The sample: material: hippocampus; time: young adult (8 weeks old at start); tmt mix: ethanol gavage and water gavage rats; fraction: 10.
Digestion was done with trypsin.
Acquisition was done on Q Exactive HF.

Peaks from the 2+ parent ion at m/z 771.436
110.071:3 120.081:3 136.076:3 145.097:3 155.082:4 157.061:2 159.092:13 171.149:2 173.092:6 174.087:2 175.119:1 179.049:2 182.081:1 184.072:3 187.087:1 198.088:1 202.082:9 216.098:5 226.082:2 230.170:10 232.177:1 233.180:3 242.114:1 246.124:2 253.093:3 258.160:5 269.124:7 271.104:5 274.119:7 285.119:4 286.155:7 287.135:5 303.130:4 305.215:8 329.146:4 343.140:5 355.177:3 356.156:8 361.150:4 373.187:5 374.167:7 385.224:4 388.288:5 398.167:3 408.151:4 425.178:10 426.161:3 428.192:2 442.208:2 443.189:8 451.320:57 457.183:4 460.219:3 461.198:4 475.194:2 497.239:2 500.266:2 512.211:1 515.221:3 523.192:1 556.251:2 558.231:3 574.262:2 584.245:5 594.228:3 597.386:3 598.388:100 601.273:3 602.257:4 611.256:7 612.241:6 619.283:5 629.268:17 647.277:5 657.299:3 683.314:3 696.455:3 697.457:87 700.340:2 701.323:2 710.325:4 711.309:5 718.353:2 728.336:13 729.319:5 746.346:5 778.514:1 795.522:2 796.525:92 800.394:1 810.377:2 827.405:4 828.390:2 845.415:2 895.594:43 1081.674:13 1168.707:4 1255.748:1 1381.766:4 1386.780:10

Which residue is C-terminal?
It is lysine (K).

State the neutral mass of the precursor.
1540.857 Da, found by subtracting 1.00728 from the m/z and multiplying the difference by 2.

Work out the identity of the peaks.
120.081 = imm F; 145.097 = a2; 155.082 = b2-H2O; 159.092 = imm W; 173.092 = b2; 174.087 = NS-CO internal; 184.072 = NS-H2O internal; 198.088 = TN-H2O internal; 202.082 = NS internal; 216.098 = TN internal; 246.124 = SW-CO internal; 258.160 = WV-CO internal; 269.124 = b3-H2O; 274.119 = SW internal; 285.119 = TNS-H2O internal; 286.155 = WV internal; 287.135 = b3; 303.130 = TNS internal; 305.215 = whole tag; 343.140 = SSW-H2O internal; 355.177 = SWV-H2O internal; 356.156 = b4-H2O; 361.150 = SSW internal; 373.187 = SWV internal; 374.167 = b4; 385.224 = WVV internal; 443.189 = b5-H2O; 451.320 = y1; 460.219 = SSWV internal; 461.198 = b5; 475.194 = NSSW internal; 598.388 = y2; 619.283 = a6; 629.268 = b6-H2O; 647.277 = b6; 697.457 = y3; 718.353 = a7; 728.336 = b7-H2O; 729.319 = b7-NH3; 746.346 = b7; 778.514 = y4-H2O; 796.525 = y4; 827.405 = b8-H2O; 828.390 = b8-NH3; 845.415 = b8; 895.594 = y5; 1081.674 = y6; 1168.707 = y7; 1255.748 = y8

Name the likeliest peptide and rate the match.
{"ATNSSWVVVFK(+304.21)": 0.99}

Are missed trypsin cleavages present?
Missed cleavages: none.